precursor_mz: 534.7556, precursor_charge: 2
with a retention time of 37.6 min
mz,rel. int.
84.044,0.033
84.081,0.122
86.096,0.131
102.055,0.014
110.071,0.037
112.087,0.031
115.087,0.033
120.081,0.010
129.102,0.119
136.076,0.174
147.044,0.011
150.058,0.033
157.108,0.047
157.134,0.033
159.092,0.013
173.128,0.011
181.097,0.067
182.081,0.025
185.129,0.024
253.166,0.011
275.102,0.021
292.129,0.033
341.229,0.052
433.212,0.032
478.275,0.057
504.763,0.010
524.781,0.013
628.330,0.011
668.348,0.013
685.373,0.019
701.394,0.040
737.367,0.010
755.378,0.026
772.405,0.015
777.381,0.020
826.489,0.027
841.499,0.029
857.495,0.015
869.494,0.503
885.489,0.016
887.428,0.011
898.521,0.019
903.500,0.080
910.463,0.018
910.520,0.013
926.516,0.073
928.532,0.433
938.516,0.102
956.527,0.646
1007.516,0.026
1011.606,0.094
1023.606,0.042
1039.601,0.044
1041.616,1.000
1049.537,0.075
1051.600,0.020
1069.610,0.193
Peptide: YQSEKPSVM
Match probability: 0.85
PTMs: none; Formula: C46H73N11O16S; Error: +0.8 ppm; Bonds covered: 3 of 8; Protein's organism: Homo sapiens; Neutral mass: 1067.497 Da; Residues whose order the peaks leave open: Y1-Q2, S3-K5, P6-V8
What each peak is: 136.08 is immonium Y; 84.08 is immonium K-NH3; 84.04 is immonium E-H2O; 292.13 is b2; 150.06 is y1; 433.21 is y4; 275.10 is b2-NH3; 777.38 is y7; 102.06 is immonium E; 887.43 is y8-H2O

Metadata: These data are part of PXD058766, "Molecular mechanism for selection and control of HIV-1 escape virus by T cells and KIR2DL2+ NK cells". Organisms in this study: Homo sapiens and Human immunodeficiency virus 1. Sample conditions: strain: CD4.221-C*12:02; material: B lymphoblastoid cells; treatment: HIV-1 NL4-3 PolV472A infection; genotype: virus Pol V472A mutant; time: 3 days post infection; extract: HLA class I peptides (W6/32 immunoprecipitation); fraction: even fraction pool. Digestion protocol: none (no protease). Measured on Q Exactive HF.